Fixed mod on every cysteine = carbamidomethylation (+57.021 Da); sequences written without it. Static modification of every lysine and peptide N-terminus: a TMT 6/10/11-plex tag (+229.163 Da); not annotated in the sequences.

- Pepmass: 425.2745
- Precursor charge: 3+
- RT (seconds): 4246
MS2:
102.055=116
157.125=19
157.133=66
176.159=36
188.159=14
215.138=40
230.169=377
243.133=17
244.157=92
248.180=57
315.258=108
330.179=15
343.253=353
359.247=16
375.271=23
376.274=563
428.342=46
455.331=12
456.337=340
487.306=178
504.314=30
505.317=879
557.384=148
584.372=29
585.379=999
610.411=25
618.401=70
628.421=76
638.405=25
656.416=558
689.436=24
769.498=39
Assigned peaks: [(102.055, "imm E"), (215.138, "internal LE-28"), (230.169, "tag ion"), (243.133, "internal LE"), (244.157, "y(2)-18^2"), (315.258, "a(1)"), (343.253, "b(1)"), (359.247, "y(1)-17"), (376.274, "y(1)"), (428.342, "a(2)"), (456.337, "b(2)"), (487.306, "y(2)-18"), (505.317, "y(2)"), (557.384, "a(3)"), (585.379, "b(3)"), (618.401, "y(3)"), (628.421, "a(4)"), (638.405, "b(4)-18"), (656.416, "b(4)"), (689.436, "y(4)"), (769.498, "b(5)")]
Assignment: LLEAIEK
Reliability: 98%
Other candidates: none found
PTMs: only the fixed ones
Order not shown by the fragments: none

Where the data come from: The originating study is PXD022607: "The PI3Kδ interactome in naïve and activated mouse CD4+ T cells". organism=Mus musculus. The sample: material: CD4+ T cell blasts; extract: streptavidin affinity purification; mixed: p110δ-AviTag vs control pull-down, unstimulated vs TCR-stimulated. The digest was prepared with trypsin. Mass spectrometer Q Exactive Plus, fragmentation HCD.